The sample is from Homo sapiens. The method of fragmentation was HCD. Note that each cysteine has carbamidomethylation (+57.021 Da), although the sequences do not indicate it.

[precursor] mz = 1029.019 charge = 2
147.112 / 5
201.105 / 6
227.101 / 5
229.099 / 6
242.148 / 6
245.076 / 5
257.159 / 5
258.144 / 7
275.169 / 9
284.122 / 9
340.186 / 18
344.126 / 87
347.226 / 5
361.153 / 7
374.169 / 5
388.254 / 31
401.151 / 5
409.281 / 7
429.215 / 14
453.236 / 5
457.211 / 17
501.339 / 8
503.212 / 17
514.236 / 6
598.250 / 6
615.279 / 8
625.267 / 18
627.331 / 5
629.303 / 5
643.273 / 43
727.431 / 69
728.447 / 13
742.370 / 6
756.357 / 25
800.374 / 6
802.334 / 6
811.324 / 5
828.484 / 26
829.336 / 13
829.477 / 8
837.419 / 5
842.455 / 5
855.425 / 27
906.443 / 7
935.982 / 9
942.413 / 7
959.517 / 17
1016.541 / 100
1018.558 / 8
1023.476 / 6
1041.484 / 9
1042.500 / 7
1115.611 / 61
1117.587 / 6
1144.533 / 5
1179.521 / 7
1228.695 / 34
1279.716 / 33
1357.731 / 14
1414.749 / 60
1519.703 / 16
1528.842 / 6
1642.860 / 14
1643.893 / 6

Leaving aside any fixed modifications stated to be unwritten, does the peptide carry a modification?
No, none to report.

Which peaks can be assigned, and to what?
- y1, 147.112
- y2, 275.169
- y3, 388.254
- y4, 501.339
- y6, 727.431
- y7, 828.484
- y8, 959.517
- y9, 1016.541
- y10, 1115.611
- y11, 1228.695
- y12, 1357.731
- y13, 1414.749
- y15, 1642.860
- y17^2, 935.982
- b3, 284.122
- b6, 643.273
- b8, 829.336
- b9, 942.413
- b10, 1041.484
- y2-H2O, 257.159
- y2-NH3, 258.144
- b6-H2O, 625.267
- b8-H2O, 811.324
- b10-H2O, 1023.476
- a6, 615.279
- int PM-CO, 201.105
- int EP, 227.101
- int PM, 229.099
- int IQ, 242.148
- int PEI, 340.186
- int PMD, 344.126
- int PMDL, 457.211

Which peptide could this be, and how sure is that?
  GEPMDLGELVGMTPEIIQK | 99%

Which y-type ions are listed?
y1, y2, y3, y4, y6, y7, y8, y9, y10, y11, y12, y13, y15 and y17.

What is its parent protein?
Pre-mRNA-processing factor 19 (PRPF19, Q9UMS4), residues 157 to 175.

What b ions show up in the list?
b3, b6, b8, b9 and b10.